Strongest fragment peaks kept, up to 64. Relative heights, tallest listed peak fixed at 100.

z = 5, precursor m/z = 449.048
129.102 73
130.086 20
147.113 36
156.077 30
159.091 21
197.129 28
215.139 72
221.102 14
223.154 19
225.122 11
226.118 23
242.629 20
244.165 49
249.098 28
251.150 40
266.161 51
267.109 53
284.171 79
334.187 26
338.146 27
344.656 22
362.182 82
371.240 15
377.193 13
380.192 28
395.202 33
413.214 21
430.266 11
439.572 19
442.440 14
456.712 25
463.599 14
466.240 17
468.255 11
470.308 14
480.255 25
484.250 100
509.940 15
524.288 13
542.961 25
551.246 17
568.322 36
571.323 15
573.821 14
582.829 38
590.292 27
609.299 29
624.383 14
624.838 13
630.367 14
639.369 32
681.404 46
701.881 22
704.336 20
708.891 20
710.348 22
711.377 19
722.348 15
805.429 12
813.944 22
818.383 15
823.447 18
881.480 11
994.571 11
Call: ELHLDNNKLTRVPGGLAEHK
Certainty: 90%
Calculated monoisotopic mass: 2240.2026 Da
Backbone bonds with an ion: 9 of 19
Species: Homo sapiens
Order taken from the database: E1-H3, L4-N6, N7-K8, T10-P13, G14-L16
Assignments:
129.102  y1-H2O
130.086  y1-NH3
147.113  y1
197.129  internal-VP
215.139  a2
223.154  internal-LH-CO
225.122  b2-H2O
242.629  y4++
249.098  internal-EH-H2O
251.150  internal-LH
266.161  y2-H2O
267.109  internal-EH
284.171  y2
338.146  internal-AEH
362.182  b3-H2O
371.240  internal-LTR
380.192  b3
395.202  y3-H2O
413.214  y3
466.240  y4-H2O
470.308  internal-LTRV
484.250  y4
573.821  y11-H2O++
582.829  y11++
590.292  b5-H2O
630.367  y12-H2O++
639.369  y12++
704.336  b6-H2O
711.377  y7
722.348  b6
813.944  b15-H2O++
818.383  b7-H2O

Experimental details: The sample analysed here came from Homo sapiens. Sample conditions: clinical group: histologically normal; time: fetal; material: ovary; extract: basic reversed-phase peptide fractionation; method: basic reversed-phase fractionation, LTQ Orbitrap Elite; fraction: 11. The enzyme used for digestion was trypsin. The fragmentation method was HCD.